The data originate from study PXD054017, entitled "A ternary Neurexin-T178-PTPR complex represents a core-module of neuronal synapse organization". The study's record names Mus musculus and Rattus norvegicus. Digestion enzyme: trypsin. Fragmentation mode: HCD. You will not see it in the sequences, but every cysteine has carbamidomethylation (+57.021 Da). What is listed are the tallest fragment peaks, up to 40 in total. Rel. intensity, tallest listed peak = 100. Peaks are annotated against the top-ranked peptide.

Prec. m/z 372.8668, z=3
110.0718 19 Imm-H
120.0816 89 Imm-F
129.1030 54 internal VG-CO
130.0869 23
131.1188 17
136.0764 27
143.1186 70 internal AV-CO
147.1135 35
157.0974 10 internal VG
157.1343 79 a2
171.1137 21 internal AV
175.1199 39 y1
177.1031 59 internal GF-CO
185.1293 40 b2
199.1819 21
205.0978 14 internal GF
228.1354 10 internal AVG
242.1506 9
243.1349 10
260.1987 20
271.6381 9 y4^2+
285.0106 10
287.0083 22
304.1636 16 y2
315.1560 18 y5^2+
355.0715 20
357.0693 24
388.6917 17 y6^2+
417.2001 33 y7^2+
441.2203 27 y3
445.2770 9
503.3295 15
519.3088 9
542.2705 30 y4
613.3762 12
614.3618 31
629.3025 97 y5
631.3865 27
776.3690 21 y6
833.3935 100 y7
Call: LAVGFSTHQ[+0.9840]R (0.99)
Molecular formula: C49H77N15O15; Monoisotopic mass: 1115.5724 Da; Backbone bonds with an ion: 8 of 9; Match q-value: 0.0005; Order not fixed by the main ion series: L1-A2